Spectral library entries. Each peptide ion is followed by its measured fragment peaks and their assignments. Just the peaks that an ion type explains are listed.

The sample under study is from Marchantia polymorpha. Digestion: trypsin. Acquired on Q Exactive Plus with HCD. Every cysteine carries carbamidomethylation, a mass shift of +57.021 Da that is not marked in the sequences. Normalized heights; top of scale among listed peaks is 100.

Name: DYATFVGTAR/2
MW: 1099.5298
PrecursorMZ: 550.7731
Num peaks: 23
120.081 8 imm. F
136.075 15 imm. Y
173.092 7 internal AT
175.118 12 y1
221.129 3 internal TF-CO
235.107 3 internal YA
249.122 3 internal TF
251.102 100 a2
279.097 46 b2
347.203 3 y3
350.134 12 b3
387.198 3 y4-NH3
402.720 7 y8-H2O++
404.224 34 y4
433.169 9 b4-H2O
451.180 4 b4
503.292 31 y5
580.238 3 b5-H2O
650.360 35 y6
751.407 47 y7
804.433 9 y8-H2O
805.424 4 y8-NH3
822.444 45 y8
Confidence in the match: almost certain

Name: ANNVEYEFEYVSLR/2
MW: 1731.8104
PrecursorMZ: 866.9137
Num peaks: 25
120.081 14 imm. F
136.075 12 imm. Y
175.119 26 y1
186.087 53 b2
186.123 21 internal NV-CO
214.118 11 internal NV
229.093 9 internal NN
272.137 9 a3
283.103 14 b3-NH3
300.129 66 b3
343.160 10 internal NVE
371.201 20 a4
375.234 30 y3
399.196 19 b4
474.304 9 y4
511.213 9 b5-NH3
528.240 12 b5
637.368 24 y5
766.409 16 y6
913.476 41 y7
1042.518 42 y8
1205.583 77 y9
1316.621 15 y10-H2O
1334.624 100 y10
1433.685 17 y11
Confidence in the match: almost certain

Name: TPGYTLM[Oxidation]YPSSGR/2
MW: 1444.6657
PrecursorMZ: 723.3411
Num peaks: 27
136.076 41 imm. Y
155.081 28 internal PG
171.112 49 a2
175.119 18 y1
199.107 32 b2
215.138 23 internal TL
256.127 36 b3
391.195 49 a4
401.180 16 b4-H2O
419.191 30 b4
502.225 14 b5-H2O
503.256 74 y5
532.277 15 internal PGYTL
640.818 16 y12-CH4SO++
663.804 15 y12-H2O++
666.319 67 y6
672.815 100 y12++
691.337 54 precursor-CH4SO++
714.333 21 precursor-H2O++
749.352 36 y7-CH4SO
813.356 44 y7
862.437 20 y8-CH4SO
926.435 46 y8
963.491 57 y9-CH4SO
1027.482 61 y9
1183.564 27 y11-CH4SO
1247.566 40 y11
Confidence in the match: almost certain